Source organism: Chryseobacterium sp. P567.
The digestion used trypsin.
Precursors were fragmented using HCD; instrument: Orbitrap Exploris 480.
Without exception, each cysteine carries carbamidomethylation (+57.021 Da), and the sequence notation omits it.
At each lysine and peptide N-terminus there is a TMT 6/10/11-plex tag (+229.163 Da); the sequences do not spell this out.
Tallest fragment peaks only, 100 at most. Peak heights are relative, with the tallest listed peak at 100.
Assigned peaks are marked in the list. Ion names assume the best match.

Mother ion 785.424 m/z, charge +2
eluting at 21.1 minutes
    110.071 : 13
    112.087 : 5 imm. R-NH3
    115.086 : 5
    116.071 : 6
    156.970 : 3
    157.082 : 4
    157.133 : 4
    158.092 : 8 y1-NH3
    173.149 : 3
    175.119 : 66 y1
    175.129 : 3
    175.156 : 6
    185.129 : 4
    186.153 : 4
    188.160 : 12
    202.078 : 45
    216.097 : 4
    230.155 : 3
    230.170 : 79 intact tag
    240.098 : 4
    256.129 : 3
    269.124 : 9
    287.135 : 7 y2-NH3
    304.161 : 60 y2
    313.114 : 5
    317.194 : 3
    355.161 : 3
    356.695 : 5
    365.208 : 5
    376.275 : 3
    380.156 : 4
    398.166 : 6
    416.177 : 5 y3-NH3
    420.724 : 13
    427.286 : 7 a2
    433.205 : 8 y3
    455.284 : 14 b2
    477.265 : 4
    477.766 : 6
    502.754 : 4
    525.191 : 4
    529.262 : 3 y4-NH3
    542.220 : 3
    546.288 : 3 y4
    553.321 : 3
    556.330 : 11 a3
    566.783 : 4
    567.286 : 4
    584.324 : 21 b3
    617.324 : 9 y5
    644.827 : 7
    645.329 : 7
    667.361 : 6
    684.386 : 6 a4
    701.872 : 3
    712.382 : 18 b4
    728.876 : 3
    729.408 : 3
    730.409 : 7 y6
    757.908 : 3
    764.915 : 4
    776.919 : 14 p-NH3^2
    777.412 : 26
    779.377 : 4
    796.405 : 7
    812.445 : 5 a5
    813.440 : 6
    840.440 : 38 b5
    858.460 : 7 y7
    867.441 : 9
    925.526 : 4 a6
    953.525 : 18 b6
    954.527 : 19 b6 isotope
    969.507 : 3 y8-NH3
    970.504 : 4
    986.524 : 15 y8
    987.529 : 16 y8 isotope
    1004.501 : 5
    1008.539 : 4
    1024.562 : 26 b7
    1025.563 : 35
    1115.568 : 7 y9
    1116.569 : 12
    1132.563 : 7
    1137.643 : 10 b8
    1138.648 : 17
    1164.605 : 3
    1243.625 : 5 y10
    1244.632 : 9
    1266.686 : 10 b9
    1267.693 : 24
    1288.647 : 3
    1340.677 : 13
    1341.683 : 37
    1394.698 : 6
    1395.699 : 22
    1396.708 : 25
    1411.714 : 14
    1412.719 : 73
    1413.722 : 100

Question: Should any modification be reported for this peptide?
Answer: No, there is none to report.

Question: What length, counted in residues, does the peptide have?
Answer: Peptide length = 11 residues.

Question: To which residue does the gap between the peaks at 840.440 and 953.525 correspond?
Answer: The difference is 113.085, which corresponds to leucine or isoleucine (L/I), residue mass 113.084.

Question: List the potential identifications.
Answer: PQEQQIAIEER
Confidence: firm, 99%
Other possibilities: none

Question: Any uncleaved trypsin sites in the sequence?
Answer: Missed sites: 0.

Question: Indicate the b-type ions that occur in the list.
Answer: b2, b3, b4, b5, b6, b7, b8 and b9.